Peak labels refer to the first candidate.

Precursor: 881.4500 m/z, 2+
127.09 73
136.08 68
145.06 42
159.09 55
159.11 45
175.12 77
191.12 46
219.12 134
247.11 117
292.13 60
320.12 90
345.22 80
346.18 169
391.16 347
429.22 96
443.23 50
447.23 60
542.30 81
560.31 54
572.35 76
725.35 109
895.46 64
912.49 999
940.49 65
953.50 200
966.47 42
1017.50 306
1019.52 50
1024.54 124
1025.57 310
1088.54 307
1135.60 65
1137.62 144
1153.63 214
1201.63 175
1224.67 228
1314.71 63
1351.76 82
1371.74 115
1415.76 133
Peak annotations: 175.12: y1, 572.35: y6, 912.49: y9, 1025.57: y10, 1153.63: y11, 1224.67: y12, 1371.74: y13, 219.12: b2, 391.16: b3, 895.46: y9-NH3, 191.12: a2, 292.13: int FD[Carbamidomethyl]-CO, 320.12: int FD[Carbamidomethyl]
Suggested sequence: AFD[Carbamidomethyl]FAQLPNEGVGLAR [leaning, 80%]; alternatively [Carbamidomethyl]-AFDFAQLPNEGVGLAR [doubtful, 10%]
From protein: Phosphoenolpyruvate synthase (ppsA, Q02KR1) | Organism: Pseudomonas aeruginosa

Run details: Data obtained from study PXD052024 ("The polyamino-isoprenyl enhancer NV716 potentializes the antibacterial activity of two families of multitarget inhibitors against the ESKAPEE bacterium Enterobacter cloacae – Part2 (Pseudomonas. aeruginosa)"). In terms of species, the sample is from Pseudomonas aeruginosa BWHPSA046. Conditions of this sample: strain: PAO1; material: total cell lysate; extract: streptavidin enrichment of desthiobiotin-clicked proteins. The peptides come from proteins digested with trypsin. Which instrument? Q Exactive Plus. Charge deconvolution was applied to those fragments whose charge was readable.